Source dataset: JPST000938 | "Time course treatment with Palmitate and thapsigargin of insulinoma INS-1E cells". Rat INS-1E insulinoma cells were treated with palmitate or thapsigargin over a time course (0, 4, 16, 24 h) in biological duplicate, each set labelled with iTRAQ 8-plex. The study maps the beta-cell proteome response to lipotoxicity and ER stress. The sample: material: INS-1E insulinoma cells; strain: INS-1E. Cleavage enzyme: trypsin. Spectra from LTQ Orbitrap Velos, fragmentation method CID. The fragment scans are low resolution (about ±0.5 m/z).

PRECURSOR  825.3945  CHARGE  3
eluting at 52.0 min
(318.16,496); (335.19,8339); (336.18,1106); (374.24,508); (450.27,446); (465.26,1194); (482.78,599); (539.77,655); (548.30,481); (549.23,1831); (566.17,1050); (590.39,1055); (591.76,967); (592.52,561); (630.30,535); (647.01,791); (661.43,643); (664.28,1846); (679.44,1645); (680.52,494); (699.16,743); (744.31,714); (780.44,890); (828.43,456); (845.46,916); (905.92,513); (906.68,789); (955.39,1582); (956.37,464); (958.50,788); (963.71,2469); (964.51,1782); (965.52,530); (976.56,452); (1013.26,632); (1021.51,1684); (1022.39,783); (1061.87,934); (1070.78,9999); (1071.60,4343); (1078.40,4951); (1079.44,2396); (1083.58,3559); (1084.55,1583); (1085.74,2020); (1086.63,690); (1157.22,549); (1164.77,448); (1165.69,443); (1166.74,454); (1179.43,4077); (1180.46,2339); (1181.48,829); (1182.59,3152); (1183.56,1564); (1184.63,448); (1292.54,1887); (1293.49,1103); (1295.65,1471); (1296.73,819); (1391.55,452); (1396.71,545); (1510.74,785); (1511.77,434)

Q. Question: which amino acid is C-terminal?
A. Arginine, symbol R.

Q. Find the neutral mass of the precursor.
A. Multiplying (m/z − 1.00728) by 3 gives a neutral mass of 2473.162 Da.

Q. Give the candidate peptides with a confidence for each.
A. (+304.21)-C(+57.02)TLEFQVITGGHYDVDC(+57.02)R
P(correct): 99%
Could also be: none found

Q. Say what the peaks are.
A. b16²⁺ at 1070.78, y2 at 335.19, y9 at 1078.40, y10 at 1179.43, b6 at 1083.58, b7 at 1182.59, b14²⁺ at 963.71, y9 13C at 1079.44, y10 13C at 1180.46, y11 at 1292.54, y5 at 664.28, y4 at 549.23, y8 at 1021.51, b3 at 679.44, b6 13C at 1084.55, b5 or y16²⁺ at 955.39, b7 13C at 1183.56, b8 at 1295.65, b1 at 465.26, y11 13C at 1293.49, y10²⁺ at 590.39, b2 at 566.17, b7²⁺ at 591.76, a4 at 780.44, b8 13C at 1296.73, y11²⁺ at 647.01, b11 at 1510.74, y8 13C at 1022.39, y9²⁺ at 539.77, b3-H2O at 661.43, b15²⁺ at 1013.26, y7²⁺ at 482.78, b9 at 1396.71, b13²⁺ at 905.92, y2-NH3 at 318.16, b3 13C at 680.52, b2-H2O at 548.30, y12 at 1391.55, y3 at 450.27, b11 13C at 1511.77

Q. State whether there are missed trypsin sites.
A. The peptide contains none.

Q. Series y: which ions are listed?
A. y2, y3, y4, y5, y7, y8, y9, y10, y11 and y12.